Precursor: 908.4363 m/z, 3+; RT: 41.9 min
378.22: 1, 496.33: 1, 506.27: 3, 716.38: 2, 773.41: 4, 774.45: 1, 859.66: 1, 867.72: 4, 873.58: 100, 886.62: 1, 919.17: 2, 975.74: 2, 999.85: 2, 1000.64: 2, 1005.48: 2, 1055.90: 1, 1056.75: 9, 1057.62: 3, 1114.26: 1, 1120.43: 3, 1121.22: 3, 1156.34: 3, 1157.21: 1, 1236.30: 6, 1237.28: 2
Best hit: LFAAETAMAVTTEC(cam)VQ(deam)LLGGYGYTR (0.65); alternatively LFAAETAMAVTTEC(cam)VQLLGGYGYTR with an M+1 precursor (0.15)
Fragment annotation, taking the likeliest candidate:
378.22: 1 ?, 496.33: 1 y4, 506.27: 3 ?, 716.38: 2 ?, 773.41: 4 y7, 774.45: 1 y7 iso1, 859.66: 1 ?, 867.72: 4 ?, 873.58: 100 ?, 886.62: 1 ?, 919.17: 2 ?, 975.74: 2 ?, 999.85: 2 ?, 1000.64: 2 ?, 1005.48: 2 b10, 1055.90: 1 ?, 1056.75: 9 ?, 1057.62: 3 ?, 1114.26: 1 ?, 1120.43: 3 ?, 1121.22: 3 ?, 1156.34: 3 ?, 1157.21: 1 ?, 1236.30: 6 ?, 1237.28: 2 ?

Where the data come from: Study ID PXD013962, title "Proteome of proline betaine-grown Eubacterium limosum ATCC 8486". The origin of the sample is Eubacterium limosum. Sample conditions: strain: ATCC 8486; material: cells; medium: defined medium with 50 mM proline betaine; treatment: growth substrate proline betaine. Peptides were generated by digestion with trypsin. MS instrument: Orbitrap Fusion. MS2 resolution: low (0.5 m/z tolerance).